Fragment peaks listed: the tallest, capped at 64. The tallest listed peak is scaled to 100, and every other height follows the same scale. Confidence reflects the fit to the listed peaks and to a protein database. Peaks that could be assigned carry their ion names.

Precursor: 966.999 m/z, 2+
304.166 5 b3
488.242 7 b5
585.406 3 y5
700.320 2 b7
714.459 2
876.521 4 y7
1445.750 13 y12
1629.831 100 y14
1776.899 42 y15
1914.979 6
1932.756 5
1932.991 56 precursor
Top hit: GVFPSPDEEVYQLALLR
ID confidence: probable
Calculated mass: 1931.9993 Da; Bond coverage: 6 of 16; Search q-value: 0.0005; Protein match: Laccase BP76 (A0A0S3AND7); Position in protein: 353-369; Observed mass: 1931.983 Da; Specificity: one end was not made by the enzyme; Order not fixed by the main ion series: G1-V2, P4-S5, P6-D7, E8-V10, Y11-Q12, L13-R17

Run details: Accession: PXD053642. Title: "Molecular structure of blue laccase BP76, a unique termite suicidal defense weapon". The material is from Neocapritermes taracua. Experimental condition: material: purified blue laccase BP76 protein; extract: LysC and trypsin digest. The peptides come from proteins digested with trypsin. Spectrometer: timsTOF SCP.